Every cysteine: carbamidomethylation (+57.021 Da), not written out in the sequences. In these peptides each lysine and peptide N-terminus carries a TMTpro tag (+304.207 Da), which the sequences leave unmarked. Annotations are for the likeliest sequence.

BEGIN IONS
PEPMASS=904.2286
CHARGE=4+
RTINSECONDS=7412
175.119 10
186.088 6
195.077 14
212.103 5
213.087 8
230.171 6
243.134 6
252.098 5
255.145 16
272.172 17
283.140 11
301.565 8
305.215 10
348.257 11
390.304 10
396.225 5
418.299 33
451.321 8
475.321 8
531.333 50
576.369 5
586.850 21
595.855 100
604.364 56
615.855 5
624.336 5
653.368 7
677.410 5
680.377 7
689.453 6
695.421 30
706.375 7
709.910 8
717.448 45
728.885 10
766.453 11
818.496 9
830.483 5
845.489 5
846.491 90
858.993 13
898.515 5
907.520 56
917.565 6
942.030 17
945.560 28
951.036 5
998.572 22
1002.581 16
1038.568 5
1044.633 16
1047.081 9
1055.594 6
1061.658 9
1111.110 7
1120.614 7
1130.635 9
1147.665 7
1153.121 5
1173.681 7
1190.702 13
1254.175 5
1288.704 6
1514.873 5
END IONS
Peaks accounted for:
175.12 y1
272.17 y2
695.42 y6
1061.66 y9
531.33 y9 2+
1190.70 y10
595.86 y10 2+
653.37 y11 2+
709.91 y12 2+
766.45 y13 2+
830.48 y14 2+
858.99 y15 2+
907.52 y16 2+
418.30 b1
475.32 b2
604.36 b3
717.45 b4
846.49 b5
945.56 b6
1002.58 b7
1130.64 b8
255.15 y2-NH3
1044.63 y9-NH3
1173.68 y10-NH3
586.85 y10-H2O 2+
1288.70 y11-NH3
1514.87 y13-NH3
898.52 y16-H2O 2+
942.03 y17-H3PO4 2+
998.57 y18-H3PO4 2+
1055.59 y19-H3PO4 2+
390.30 a1
576.37 a3
689.45 a4
818.50 a5
917.57 a6
186.09 int(GQ)
243.13 int(EL)
283.14 int(PGQ)
396.23 int(PGQI)
624.34 int(PGQIID)
677.41 int(PIRPVN)
305.22 intact tag
Ranking:
- IGELEVGQM(ox)ENIS(ph)PGQIIDEPIRPVNIPR - 90%
Mods: oxidation on M9 and phosphorylation on S13
Elemental formula: C148[13C]7H259N40[15N]2O52PS
Calculated mass: 3612.8547 Da
Intensity explained: 85%
Bond coverage: 19 of 28
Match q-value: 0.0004
Protein match: Unconventional myosin-Va (Myo5a, Q99104)
Residues: 1438-1466

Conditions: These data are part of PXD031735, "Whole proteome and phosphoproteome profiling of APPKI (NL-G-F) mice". Sample species: Mus musculus. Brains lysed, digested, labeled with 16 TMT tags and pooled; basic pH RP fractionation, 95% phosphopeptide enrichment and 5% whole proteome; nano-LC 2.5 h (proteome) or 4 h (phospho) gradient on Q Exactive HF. The digesting enzyme was trypsin. Which instrument and fragmentation? Q Exactive HF and HCD.